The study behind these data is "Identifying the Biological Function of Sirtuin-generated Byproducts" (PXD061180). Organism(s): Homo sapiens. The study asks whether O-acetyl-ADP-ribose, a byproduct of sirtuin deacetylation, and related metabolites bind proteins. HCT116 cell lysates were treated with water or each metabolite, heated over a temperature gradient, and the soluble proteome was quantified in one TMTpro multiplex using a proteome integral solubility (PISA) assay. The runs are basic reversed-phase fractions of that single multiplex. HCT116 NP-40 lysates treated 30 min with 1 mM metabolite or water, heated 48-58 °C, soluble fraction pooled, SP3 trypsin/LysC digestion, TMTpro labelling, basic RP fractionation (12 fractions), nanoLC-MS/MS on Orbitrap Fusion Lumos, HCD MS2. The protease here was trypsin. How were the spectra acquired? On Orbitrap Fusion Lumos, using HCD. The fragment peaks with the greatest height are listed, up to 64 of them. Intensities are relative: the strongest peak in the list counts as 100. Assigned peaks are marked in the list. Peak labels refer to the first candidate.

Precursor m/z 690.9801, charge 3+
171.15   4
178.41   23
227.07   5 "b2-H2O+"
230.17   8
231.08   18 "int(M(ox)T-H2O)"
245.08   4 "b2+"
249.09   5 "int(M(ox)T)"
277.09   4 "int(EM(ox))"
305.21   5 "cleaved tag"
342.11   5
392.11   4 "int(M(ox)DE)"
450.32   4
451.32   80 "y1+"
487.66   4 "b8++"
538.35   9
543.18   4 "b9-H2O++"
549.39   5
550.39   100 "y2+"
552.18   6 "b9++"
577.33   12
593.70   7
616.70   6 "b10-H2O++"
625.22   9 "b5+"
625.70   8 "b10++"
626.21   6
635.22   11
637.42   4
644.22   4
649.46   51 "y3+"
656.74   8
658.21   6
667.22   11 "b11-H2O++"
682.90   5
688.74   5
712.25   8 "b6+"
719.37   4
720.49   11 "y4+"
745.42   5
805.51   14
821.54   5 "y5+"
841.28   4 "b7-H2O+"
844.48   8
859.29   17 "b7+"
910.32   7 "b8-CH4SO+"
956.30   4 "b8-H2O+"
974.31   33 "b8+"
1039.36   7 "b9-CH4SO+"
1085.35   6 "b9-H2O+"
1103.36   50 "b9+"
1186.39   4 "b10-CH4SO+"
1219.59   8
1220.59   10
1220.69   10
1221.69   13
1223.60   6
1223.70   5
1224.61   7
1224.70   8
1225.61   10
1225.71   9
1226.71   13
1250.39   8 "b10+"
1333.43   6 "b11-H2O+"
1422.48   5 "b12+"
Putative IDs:
- (ac)-SDQDHSM(ox)DEM(ox)TAVVK(tmtpro) (0.99)
Mods: acetylation on the N-terminus, oxidation on M7, oxidation on M10 and a TMTpro tag on K15 | Elemental formula: C77[13C]7H136N20[15N]2O34S2 | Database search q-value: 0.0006 | Precursor neutral mass: 2069.918 Da | Stretches of unproven order: S1-D2, Q3-H5
Probable co-eluting peptide: (tmtpro)-SANPAVSK(tmtpro) (2+, m/z 691.42): y2+ 538.35, b3+ 577.33, y3+ 637.42, b5+ 745.42, y5+ 805.51, b6+ 844.48